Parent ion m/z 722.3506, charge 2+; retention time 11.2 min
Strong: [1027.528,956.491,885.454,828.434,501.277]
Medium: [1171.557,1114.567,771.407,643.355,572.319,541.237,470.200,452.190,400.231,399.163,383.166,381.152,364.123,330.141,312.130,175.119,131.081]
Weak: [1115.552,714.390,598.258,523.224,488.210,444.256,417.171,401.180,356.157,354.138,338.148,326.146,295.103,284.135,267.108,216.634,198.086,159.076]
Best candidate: SAGGGSAAGGGAAAGPTAR 99%
Molecular formula: C56H94N22O23
Error: +0.3 ppm
Share of listed intensity explained: 82%
Bond coverage: 13 of 18
Source protein: Adenosine deaminase (FRAAL1027, Q0RRX3)
Residues: 374-392
Organism: Frankia alni
Observed mass: 1442.687 Da
Residues the ladder does not order: S1-A2, P16-A18
Peak identities: 885.454 y11 | 956.491 y12 | 1027.528 y13 | 828.434 y10 | 501.277 y5 | 771.407 y9 | 572.319 y6 | 470.200 b7-H2O | 643.355 y7 | 1114.567 y14 | 312.130 b5-H2O | 541.237 b8-H2O | 330.141 b5 | 131.081 a2 | 399.163 b6-H2O | 175.119 y1 | 159.076 b2 | 444.256 y4 | 598.258 b9-H2O | 714.390 y8 | 417.171 b6 | 198.086 b3-H2O | 488.210 b7

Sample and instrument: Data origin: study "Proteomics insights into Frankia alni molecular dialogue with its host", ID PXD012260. Material from Frankia alni ACN14a was analysed. Sample details: strain: ACN14a. Enzyme: trypsin. The instrument was Q Exactive.